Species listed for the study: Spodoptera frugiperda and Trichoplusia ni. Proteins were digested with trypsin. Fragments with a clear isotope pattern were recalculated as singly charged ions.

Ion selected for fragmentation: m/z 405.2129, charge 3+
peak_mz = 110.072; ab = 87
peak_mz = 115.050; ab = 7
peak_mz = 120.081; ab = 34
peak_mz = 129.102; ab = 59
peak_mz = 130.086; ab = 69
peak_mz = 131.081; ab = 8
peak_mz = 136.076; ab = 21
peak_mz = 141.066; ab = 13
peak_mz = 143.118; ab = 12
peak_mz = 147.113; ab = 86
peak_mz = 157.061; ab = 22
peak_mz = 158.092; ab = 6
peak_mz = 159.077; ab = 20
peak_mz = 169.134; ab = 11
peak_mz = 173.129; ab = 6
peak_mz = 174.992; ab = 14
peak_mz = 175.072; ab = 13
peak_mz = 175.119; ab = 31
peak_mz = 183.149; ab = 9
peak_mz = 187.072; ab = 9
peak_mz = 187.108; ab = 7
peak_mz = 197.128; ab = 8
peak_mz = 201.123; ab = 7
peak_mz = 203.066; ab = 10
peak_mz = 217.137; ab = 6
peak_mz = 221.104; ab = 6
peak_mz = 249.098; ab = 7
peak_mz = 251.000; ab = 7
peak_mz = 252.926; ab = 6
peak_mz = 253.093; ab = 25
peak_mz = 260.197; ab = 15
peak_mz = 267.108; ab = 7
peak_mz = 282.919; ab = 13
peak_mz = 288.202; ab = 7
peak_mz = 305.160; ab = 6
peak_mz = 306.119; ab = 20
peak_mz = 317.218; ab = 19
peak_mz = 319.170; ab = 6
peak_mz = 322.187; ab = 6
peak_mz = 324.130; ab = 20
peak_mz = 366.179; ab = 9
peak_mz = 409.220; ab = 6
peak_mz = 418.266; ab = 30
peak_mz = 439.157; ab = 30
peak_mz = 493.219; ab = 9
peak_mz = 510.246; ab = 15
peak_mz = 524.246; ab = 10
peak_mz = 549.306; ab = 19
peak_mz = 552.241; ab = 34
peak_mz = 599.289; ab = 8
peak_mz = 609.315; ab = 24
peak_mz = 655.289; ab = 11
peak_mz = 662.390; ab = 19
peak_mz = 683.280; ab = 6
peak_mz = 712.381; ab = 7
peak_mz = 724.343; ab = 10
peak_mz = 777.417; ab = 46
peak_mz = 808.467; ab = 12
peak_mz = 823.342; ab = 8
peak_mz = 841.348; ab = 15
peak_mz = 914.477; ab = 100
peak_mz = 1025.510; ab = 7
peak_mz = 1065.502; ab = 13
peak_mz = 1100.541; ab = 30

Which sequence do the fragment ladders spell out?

Precursor (3+) at m/z 405.2129: neutral mass 1212.617 Da.

The y-ion series, read from the C-terminus, with a start of 19.018 (water plus a proton):
y1 147.113: +128.095 = K
y2 260.197: +113.084 = L/I
y3 317.218: +57.021 = G
y4 418.266: +101.048 = T
y5 549.306: +131.040 = M
y6 662.390: +113.084 = L/I
y7 777.417: +115.027 = D
y8 914.477: +137.060 = H
y? 1100.541: +186.064 = a gap that may be W, or A + D, or E + G (this step gives no order)
Taking the last y ion from MH+ leaves 113.08 = L/I

These singly charged ions give only part of the sequence: L[186.064]HDLMTGLK. I and L are not distinguished.

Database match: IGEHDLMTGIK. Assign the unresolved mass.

186.064 Da is GE, whose residues add up to 186.064.
Total: 1212.617 Da calculated, 1212.617 Da from the precursor.

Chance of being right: 0.99
Marked peaks:
  147.113 y1
  260.197 y2
  317.218 y3
  418.266 y4
  549.306 y5
  662.390 y6
  777.417 y7
  914.477 y8
  1100.541 y10
  552.241 b5
  129.102 y1-H2O
  130.086 y1-NH3
  201.123 y4-NH3^2+
  1025.510 y9-H2O
  143.118 a2
  524.246 a5
  131.081 int. TG-CO
  141.066 int. TG-H2O
  159.077 int. TG
  187.072 int. GE
  249.098 int. EH-H2O
  253.093 int. HD
  267.108 int. EH
  306.119 int. GEH-H2O
  324.130 int. GEH
  366.179 int. HDL
  439.157 int. GEHD
  110.072 imm H